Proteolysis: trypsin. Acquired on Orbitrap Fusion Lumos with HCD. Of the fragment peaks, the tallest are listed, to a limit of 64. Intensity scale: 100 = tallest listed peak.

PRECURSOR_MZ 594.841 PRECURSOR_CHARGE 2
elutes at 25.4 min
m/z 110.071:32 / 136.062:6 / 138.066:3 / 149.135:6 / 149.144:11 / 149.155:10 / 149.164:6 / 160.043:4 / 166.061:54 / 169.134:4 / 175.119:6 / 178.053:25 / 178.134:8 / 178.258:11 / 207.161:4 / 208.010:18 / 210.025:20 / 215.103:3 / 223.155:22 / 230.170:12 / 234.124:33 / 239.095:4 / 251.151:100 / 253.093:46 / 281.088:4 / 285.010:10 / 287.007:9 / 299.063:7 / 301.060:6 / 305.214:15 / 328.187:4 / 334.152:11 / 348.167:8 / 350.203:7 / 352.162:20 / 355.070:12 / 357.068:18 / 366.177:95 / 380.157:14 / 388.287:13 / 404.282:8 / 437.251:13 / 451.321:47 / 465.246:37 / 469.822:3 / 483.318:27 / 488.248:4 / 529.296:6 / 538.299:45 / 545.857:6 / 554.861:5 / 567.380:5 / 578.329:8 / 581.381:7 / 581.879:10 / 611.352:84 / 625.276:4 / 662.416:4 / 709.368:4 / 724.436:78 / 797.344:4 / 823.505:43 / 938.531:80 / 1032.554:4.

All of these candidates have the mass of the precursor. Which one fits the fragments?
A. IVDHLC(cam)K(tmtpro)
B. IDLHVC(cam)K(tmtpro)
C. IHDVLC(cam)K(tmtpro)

Answer: C
Matched b and y ions per candidate: 7 for A, 4 for B and 10 for C.

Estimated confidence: 0.99
Explained peaks: b2 251.151, b3 366.177, y2 611.352, y5 938.531, y3 724.436, y1 451.321, internal HD 253.093, y6^2+ 538.299, y4 823.505, b4 465.246, H immonium 110.071, a2 223.155, internal HDV 352.162, cleaved tag 305.214, a4 437.251, b3-H2O 348.167, b5 578.329, y6-H2O^2+ 529.296, internal DVL 328.187, internal DV 215.103